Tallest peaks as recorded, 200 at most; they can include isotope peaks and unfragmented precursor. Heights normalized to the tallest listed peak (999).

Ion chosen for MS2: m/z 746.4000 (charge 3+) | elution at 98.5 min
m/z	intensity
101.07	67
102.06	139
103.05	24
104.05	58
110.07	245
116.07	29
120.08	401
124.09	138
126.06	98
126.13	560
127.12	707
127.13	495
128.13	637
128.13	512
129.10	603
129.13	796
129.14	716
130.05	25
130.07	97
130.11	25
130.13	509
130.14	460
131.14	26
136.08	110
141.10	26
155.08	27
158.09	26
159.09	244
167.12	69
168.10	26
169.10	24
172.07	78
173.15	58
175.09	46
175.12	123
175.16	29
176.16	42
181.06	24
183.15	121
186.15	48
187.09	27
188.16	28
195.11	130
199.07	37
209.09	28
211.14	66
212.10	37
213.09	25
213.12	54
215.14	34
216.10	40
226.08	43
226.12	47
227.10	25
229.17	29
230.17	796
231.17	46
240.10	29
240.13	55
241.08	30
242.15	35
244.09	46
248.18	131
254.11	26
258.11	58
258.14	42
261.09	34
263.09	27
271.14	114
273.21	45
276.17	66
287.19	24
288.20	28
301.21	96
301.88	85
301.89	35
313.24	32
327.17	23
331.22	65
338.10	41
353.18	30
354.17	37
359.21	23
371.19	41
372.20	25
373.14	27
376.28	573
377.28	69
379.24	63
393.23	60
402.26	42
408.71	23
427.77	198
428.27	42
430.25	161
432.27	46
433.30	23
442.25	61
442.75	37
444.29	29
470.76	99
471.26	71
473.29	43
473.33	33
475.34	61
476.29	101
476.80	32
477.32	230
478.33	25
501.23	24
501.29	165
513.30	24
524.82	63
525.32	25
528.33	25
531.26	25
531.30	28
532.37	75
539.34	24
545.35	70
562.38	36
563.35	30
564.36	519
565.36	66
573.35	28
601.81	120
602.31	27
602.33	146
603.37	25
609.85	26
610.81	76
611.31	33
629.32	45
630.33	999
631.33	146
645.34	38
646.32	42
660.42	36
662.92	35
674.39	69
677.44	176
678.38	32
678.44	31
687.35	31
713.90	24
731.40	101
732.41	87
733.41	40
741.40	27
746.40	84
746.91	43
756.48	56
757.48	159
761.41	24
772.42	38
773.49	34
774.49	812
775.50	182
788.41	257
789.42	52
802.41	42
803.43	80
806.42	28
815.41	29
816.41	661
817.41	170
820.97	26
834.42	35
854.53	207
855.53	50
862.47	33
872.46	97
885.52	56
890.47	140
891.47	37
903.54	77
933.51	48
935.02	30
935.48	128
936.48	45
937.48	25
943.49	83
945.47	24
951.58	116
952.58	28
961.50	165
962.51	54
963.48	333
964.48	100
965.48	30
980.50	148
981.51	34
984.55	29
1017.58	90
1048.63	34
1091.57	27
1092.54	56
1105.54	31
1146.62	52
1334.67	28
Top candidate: AEAEWFK[TMT6plex]ENEPLSTK[TMT6plex]
Confidence: 0.99
Theoretical neutral mass: 2236.1781 Da | Matched intensity: 47% | From protein: Titin (Ttn, A2ASS6) | Protein positions: 14818-14832 | Organism: Mus musculus | Precursor neutral mass: 2236.178 Da | Stretches of unproven order: A1-K7
Explained peaks: 774.49 is y5 | 230.17 is intact tag | 129.13 is reporter | 129.14 is reporter | 127.12 is reporter | 128.13 is reporter | 376.28 is y1 | 126.13 is reporter | 564.36 is y3 | 128.13 is reporter | 130.13 is reporter | 127.13 is reporter | 130.14 is reporter | 120.08 is imm(F) | 159.09 is imm(W) | 477.32 is y2 | 775.50 is y5 13C | 677.44 is y4 | 102.06 is imm(E) | 601.81 is b8-H2O++ | 1017.58 is y7 | 746.40 is p+++ | 903.54 is y6 | 610.81 is b8++ | 377.28 is y1 13C | 565.36 is y3 13C | 885.52 is y6-H2O | 756.48 is y5-H2O | 1146.62 is y8 | 231.17 is intact tag 13C | 611.31 is b8++ 13C | 678.44 is y4 13C | 1334.67 is b9 | 1091.57 is b7 | 373.14 is int(ENE) | 602.31 is b8-H2O++ 13C | 254.11 is b3-H2O | 131.14 is reporter | 478.33 is y2 13C

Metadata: Species of origin: Mus musculus. Sample conditions: material: heart; mixed conditions: sexes and strains or genotypes in one TMT set; fraction: 3. Digestion: trypsin. Measured on Q Exactive HF (HCD).